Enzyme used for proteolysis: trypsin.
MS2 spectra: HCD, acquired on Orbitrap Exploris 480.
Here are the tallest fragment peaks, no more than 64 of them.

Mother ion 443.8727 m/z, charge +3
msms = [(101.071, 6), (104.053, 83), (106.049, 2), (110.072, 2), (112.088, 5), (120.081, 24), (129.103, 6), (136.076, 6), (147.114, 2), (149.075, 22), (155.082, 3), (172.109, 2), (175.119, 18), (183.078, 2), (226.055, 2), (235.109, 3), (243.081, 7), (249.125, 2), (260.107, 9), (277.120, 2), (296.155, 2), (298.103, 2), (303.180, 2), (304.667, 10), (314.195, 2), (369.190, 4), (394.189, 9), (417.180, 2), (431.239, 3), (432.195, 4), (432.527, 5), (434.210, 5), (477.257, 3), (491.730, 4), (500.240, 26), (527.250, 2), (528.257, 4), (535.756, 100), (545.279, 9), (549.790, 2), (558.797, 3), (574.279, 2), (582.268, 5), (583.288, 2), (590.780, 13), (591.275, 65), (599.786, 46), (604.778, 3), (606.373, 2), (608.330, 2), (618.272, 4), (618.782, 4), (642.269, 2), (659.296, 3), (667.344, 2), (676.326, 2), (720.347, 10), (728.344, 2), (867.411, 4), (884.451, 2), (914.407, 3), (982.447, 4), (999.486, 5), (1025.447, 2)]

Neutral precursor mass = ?
Subtract 1.00728 from the m/z and multiply the result by 3: 1328.596 Da.

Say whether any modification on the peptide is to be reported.
No modification to report.

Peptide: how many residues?
Peptide length = 10 residues.

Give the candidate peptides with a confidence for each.
MQADFENYRR
P(correct): 0.99

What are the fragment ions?
imm(Q) = 101.071, imm(M) = 104.053, imm(R-NH3) = 112.088, imm(F) = 120.081, imm(Y) = 136.076, y1 = 175.119, b2-NH3 = 243.081, internal FE-CO = 249.125, b2 = 260.107, internal FE = 277.120, y4-NH3^2 = 296.155, y4^2 = 304.667, y2-NH3 = 314.195, y5^2 = 369.190, y6-NH3^2 = 434.210, y3-NH3 = 477.257, y7^2 = 500.240, y8^2 = 535.756, y9-H2O^2 = 590.780, y9-NH3^2 = 591.275, y9^2 = 599.786, y4 = 608.330, y5-NH3 = 720.347, y6-NH3 = 867.411, y7-NH3 = 982.447

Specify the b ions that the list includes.
b2.

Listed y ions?
y1, y4, y5, y7, y8 and y9.

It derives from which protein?
Protein GrpE (grpE, A0A6N7IP04, Desulfofundulus thermobenzoicus), residues 87 to 96 (not unique: other genes encoding it, 1).